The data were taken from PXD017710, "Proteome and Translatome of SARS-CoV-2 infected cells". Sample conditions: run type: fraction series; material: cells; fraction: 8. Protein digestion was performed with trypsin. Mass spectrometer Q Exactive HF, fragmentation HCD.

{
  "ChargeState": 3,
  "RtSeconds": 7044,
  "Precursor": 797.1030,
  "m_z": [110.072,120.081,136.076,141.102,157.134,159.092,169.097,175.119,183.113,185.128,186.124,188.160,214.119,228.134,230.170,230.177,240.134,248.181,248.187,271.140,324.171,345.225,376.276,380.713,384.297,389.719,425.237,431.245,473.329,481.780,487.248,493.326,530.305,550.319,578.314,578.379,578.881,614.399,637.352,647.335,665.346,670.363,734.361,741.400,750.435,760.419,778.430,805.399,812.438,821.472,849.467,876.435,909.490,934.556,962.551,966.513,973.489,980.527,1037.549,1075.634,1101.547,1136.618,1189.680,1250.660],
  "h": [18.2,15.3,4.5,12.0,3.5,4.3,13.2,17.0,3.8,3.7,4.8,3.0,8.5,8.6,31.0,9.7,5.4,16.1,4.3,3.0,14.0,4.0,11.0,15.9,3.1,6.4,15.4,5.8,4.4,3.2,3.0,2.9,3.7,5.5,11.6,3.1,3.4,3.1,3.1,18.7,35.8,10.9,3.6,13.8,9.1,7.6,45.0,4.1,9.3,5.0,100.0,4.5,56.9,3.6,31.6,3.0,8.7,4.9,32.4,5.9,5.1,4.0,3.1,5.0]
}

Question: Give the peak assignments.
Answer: 175.12 -> y1; 345.23 -> y3; 530.31 -> y5; 734.36 -> y7; 805.40 -> y8; 876.44 -> y9; 973.49 -> y10; 487.25 -> y10++; 1101.55 -> y12; 431.25 -> b2; 578.31 -> b3; 665.35 -> b4; 778.43 -> b5; 849.47 -> b6; 962.55 -> b7; 1075.63 -> b8; 1189.68 -> b9; 670.36 -> y7-CH4SO; 741.40 -> y8-CH4SO; 812.44 -> y9-CH4SO; 909.49 -> y10-CH4SO; 980.53 -> y11-CH4SO; 1037.55 -> y12-CH4SO; 1136.62 -> y13-CH4SO; 1250.66 -> y14-CH4SO; 647.34 -> b4-H2O; 760.42 -> b5-H2O; 550.32 -> a3; 637.35 -> a4; 750.44 -> a5; 821.47 -> a6; 934.56 -> a7; 141.10 -> int. AP-CO; 157.13 -> int. LA-CO; 169.10 -> int. AP; 185.13 -> int. LA; 186.12 -> int. NV-CO; 214.12 -> int. NV; 228.13 -> int. LN; 240.13 -> int. APA; 271.14 -> int. NVG; 120.08 -> imm. F; 230.17 -> whole tag

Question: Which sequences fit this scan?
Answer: (+229.16)-SNFSLAILNVGAPAAGM(+15.99)NAAVR (confidence 99%)

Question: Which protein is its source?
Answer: ATP-dependent 6-phosphofructokinase, liver type (PFKL, P17858), residues 398 to 419.

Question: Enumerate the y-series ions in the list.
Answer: y1, y3, y5, y7, y8, y9, y10 and y12.

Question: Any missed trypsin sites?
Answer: Missed cleavages: none.